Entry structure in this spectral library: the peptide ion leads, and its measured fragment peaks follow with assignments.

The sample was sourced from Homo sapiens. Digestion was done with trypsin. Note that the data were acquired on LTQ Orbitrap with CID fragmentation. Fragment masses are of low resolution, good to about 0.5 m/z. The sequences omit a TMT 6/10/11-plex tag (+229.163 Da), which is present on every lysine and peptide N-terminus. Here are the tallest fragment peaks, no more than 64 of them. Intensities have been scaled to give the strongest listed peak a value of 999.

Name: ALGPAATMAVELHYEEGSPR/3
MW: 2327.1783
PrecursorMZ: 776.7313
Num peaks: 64
272.1 96 y2
301.2 141 b1
355.9 148 b6^2+
397.5 653
406.3 274 y10^3+ or b7^2+
414.3 115 b2
416.2 254 y4
462.9 870 y12^3+
471.6 580
487.9 382 y8^2+
507.4 936 b9^2+
544.3 180 y9^2+
545.2 290 y5
556.9 380 b10^2+
639.3 225 b5
650.2 136
658.3 133 y11^2+
659.2 102
674.2 407 y6
675.1 121 y6 13C
676.2 139
710.3 276 b6
711.5 136 b6 13C
732.5 186
746.4 292 b13^2+
747.0 319
771.1 153 parent-H2O^3+
793.3 270
794.3 239
811.4 287 b7
812.5 153 b7 13C
828.5 195
837.4 993 y7
838.5 331 y7 13C
892.8 508 b15^2+
942.4 190 b8
956.8 204
957.4 247 y8-NH3 or b16^2+
958.2 183
974.4 999 y8
975.4 605 y8 13C
976.6 170
985.5 108 b17^2+ or a9
986.2 138
1013.5 264 b9
1014.6 329 y19^2+
1015.4 106
1019.9 107 b18-H2O^2+
1020.7 283
1029.7 179
1086.2 171
1087.3 390 y9
1088.5 434
1112.6 153 b10
1216.5 480 y10
1217.4 255 y10 13C
1241.5 206 b11
1242.6 186 b11 13C
1315.6 152 y11
1316.6 103 y11 13C
1354.7 246 b12
1355.7 279
1386.6 119 y12
1387.5 98 y12 13C
Confidence in the match: 99%

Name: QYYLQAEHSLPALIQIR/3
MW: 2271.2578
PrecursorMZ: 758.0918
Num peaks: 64
376.2 34
399.2 38
463.4 29
499.0 67
521.3 34 b2
529.2 55
565.1 44
565.8 73
574.6 142 y10^2+
617.5 28
618.2 53
623.3 25
632.1 443 b8^2+
642.4 28 y5
652.5 43
661.1 47
661.8 55
666.6 556
668.3 28
675.6 715 b9^2+
684.4 101 b3
685.4 39 b3 13C
709.2 92
714.0 83
718.0 122
722.8 419 b10-H2O^2+
723.5 462
732.2 357 b10^2+
737.3 28
738.8 36
743.3 86
746.0 30
746.8 60
752.3 332 parent-H2O^3+
781.0 41
797.4 74 b4
798.3 48 b4 13C
804.8 62
810.5 999 y7
811.6 574 y7 13C
816.0 56 b12^2+
847.7 40
872.2 28
873.0 73
886.1 40
923.6 211 y8
924.6 119 y8 13C
925.5 104
926.5 44
929.2 64
958.3 52
993.4 96 b15^2+
996.4 75 b6
997.4 58 b6 13C
1010.6 265 y9
1011.6 173 y9 13C
1012.6 52
1049.9 50
1058.0 43
1125.5 259 b7
1126.5 185 b7 13C
1127.5 48
1147.7 70 y10
1148.6 47 y10 13C
Confidence in the match: 99%

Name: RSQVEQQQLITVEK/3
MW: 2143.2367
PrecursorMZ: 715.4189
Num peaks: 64
376.2 116 y1
377.1 19 y1 13C
415.3 43 b5^2+
487.1 21
505.2 335 y2
506.2 91 y2 13C
543.6 128 b7^2+
551.8 26
585.6 20
593.4 151
594.4 28
598.8 50
604.4 209 y3
605.4 71 y3 13C
606.6 23
607.2 517 b8^2+
608.0 488
609.9 28
642.0 44
650.2 212
655.2 46
655.8 21
661.1 28
663.1 22
664.1 999 b9^2+
665.4 29
701.0 21
703.9 42
705.4 525 y4
706.6 246
709.9 130
720.6 46 b10^2+
721.4 30
749.0 104
762.2 274 b11-H2O^2+ or b11-NH3^2+
771.3 343 b11^2+
773.2 32
798.1 23
798.8 22
800.3 21
806.6 30
811.7 142 b12-H2O^2+
812.6 41
818.5 235 y5
819.4 117 y5 13C
820.3 54
820.9 95 b12^2+
829.4 25 b5
830.3 22
885.5 204 b13^2+
931.4 96 y6
932.5 55 y6 13C
933.4 17
942.3 17
958.7 24
985.6 28
993.4 25
994.1 140
995.0 62
1060.8 27
1085.5 21 b7
1213.7 36 b8
1315.7 20 y9
1327.7 40
Confidence in the match: 99%

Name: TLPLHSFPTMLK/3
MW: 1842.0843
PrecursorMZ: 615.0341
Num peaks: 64
203.0 70
376.2 224 y1
382.4 52
396.2 254 b5^2+
409.8 158 y5^2+
425.1 55
426.2 30
430.8 580 b6-H2O^2+
439.8 625 b6^2+
444.2 33 b2
483.3 71 y6^2+
489.3 131 y2
490.3 167
499.3 173
504.2 717
504.8 351
505.7 63
507.3 51
509.2 38
513.4 312 b7^2+
518.2 35
547.0 48
561.9 106 b8^2+
592.5 28
595.2 40 y8^2+
600.2 62
601.5 30
603.1 328
604.3 56
609.0 671 parent-H2O^3+
620.4 46 y3
642.0 28
654.2 284 b4
655.2 102 b4 13C
656.8 33
667.1 96
667.9 194
668.8 147
676.9 36
677.8 83 b10^2+
721.1 42
721.9 73
733.6 39
734.3 143 b11^2+
735.1 61
743.8 37
749.3 92
784.3 49
791.4 62 b5
800.7 71
818.4 999 y5
819.4 379 y5 13C
820.3 52
836.5 43
878.5 61 b6
965.5 94 y6
966.4 38 y6 13C
985.4 35
1007.6 37
1022.2 36
1025.7 44
1026.5 36
1027.6 241
1052.6 102 y7
Confidence in the match: 99%